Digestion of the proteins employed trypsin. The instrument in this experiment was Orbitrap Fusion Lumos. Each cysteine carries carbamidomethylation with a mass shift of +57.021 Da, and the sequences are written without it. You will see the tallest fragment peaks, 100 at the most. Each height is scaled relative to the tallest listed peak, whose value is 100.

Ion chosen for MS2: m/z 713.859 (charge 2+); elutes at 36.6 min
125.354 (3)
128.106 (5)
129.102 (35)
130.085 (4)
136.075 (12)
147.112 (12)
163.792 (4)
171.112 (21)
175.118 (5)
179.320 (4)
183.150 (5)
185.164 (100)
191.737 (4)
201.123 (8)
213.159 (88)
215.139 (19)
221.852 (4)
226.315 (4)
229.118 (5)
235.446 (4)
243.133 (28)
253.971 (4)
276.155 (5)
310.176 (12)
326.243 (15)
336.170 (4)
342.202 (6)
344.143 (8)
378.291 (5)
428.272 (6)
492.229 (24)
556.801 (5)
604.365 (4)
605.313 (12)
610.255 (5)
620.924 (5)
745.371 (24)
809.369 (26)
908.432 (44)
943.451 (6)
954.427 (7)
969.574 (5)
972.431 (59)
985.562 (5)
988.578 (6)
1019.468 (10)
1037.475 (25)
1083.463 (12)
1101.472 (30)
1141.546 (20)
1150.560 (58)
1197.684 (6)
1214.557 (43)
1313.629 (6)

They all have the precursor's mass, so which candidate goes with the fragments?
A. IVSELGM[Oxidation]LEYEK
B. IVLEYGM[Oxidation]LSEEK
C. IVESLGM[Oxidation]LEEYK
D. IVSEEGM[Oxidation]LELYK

B - IVLEYGM[Oxidation]LSEEK. Looking at matched b and y ions, we get 5 for A, 11 for B, 6 for C and 5 for D.

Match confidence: 99%
Fragment ions: 129.102 y1-H2O, 130.085 y1-NH3, 136.075 immonium Y, 147.112 y1, 185.164 a2, 201.123 LS internal, 213.159 b2, 215.139 LE-CO internal, 243.133 LE internal, 276.155 y2, 326.243 b3, 342.202 VLE internal, 492.229 y4, 605.313 y5, 745.371 y7-CH4SO, 809.369 y7, 908.432 y8-CH4SO, 954.427 y8-H2O, 972.431 y8, 1037.475 y9-CH4SO, 1083.463 y9-H2O, 1101.472 y9, 1150.560 y10-CH4SO, 1214.557 y10, 1313.629 y11